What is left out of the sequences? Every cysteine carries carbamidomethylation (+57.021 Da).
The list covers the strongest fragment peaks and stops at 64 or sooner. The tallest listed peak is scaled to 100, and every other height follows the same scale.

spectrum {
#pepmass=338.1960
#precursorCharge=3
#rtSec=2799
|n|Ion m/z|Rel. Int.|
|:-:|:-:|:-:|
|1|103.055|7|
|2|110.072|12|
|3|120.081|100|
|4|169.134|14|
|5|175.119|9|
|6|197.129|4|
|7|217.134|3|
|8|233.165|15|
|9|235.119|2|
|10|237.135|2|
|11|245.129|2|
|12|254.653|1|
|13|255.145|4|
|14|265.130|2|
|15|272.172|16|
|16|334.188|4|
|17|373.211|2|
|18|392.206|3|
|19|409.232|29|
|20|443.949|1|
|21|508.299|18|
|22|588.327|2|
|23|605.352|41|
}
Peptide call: FIFPVHPR (firm)
Chemical formula: C51H73N13O9
Calculated mass: 1011.5654 Da
Intensity explained: 96%
Bonds covered: 5 of 7
From protein: UDP-N-acetylglucosamine 2-epimerase (Non-hydrolyzing) (FUT82_08550, A0A0B7GTV6)
Order taken from the database: F1-F3
Explained peaks: imm H = 110.072; imm F = 120.081; int(PV-28) = 169.134; y1 = 175.119; int(PV) = 197.129; int(FP-28) = 217.134; a2 = 233.165; int(HP) = 235.119; int(VH) = 237.135; int(FP) = 245.129; y4^2+ = 254.653; y2-17 = 255.145; y2 = 272.172; int(PVH) = 334.188; y3-17 = 392.206; y3 = 409.232; y4 = 508.299; y5-17 = 588.327; y5 = 605.352

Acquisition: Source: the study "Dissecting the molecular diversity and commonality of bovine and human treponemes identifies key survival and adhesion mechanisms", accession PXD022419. enzyme=trypsin. Spectra were acquired on Q Exactive.